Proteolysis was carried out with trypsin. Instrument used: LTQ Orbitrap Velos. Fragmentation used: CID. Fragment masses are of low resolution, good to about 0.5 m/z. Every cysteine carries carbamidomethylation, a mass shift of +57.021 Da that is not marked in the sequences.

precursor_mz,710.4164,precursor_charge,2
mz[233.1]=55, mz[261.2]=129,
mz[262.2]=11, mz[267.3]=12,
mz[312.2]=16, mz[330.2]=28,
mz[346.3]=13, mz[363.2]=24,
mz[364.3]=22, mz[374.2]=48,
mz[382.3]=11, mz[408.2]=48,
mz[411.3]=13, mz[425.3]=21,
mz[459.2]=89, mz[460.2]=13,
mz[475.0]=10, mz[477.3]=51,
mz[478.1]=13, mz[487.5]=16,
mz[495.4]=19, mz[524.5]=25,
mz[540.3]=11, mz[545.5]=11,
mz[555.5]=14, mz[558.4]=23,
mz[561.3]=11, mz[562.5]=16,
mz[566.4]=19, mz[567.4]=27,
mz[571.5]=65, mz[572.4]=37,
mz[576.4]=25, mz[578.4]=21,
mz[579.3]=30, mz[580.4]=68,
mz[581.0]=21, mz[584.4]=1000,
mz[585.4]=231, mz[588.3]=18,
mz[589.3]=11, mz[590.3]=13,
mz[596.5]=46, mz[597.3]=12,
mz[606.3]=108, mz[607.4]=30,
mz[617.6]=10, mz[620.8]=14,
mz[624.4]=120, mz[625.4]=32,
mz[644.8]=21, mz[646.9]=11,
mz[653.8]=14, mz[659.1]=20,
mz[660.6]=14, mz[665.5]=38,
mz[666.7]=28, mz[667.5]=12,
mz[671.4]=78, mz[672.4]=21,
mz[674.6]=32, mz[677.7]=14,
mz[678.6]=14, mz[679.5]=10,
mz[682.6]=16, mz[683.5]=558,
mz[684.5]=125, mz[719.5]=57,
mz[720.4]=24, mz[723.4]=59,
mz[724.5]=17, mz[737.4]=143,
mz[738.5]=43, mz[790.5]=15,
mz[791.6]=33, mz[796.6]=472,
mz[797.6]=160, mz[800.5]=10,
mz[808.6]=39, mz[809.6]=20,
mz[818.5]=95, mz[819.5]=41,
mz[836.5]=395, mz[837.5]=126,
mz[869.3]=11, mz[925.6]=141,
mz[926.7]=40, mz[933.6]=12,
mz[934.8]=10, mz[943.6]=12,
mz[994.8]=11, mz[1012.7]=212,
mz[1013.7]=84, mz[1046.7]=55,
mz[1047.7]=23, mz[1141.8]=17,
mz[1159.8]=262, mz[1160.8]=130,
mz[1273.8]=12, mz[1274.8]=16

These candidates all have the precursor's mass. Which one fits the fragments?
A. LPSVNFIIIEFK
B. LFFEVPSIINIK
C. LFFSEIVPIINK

Answer: C, LFFSEIVPIINK.

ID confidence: 0.99
Ion assignments:
- y5, 584.4
- y6, 683.5
- y7, 796.6
- b7, 836.5
- y10 or b10, 1159.8
- y5+i, 585.4
- y9, 1012.7
- y7+i, 797.6
- b6, 737.4
- y8, 925.6
- y2 or b2, 261.2
- b7+i, 837.5
- y6+i, 684.5
- b5, 624.4
- b5-H2O, 606.3
- b7-H2O, 818.5
- y9+i, 1013.7
- y10²⁺, 580.4
- b6-H2O, 719.5
- b9, 1046.7
- a2, 233.1
- b4-H2O, 477.3
- y3, 374.2
- b3, 408.2
- a5, 596.5
- b6+i, 738.5
- y8+i, 926.7
- y6-H2O, 665.5
- b5+i, 625.4
- b5-H2O+i, 607.4
- y5-NH3, 567.4
- b6-H2O+i, 720.4
- b9+i, 1047.7
- b4-H2O+i, 478.1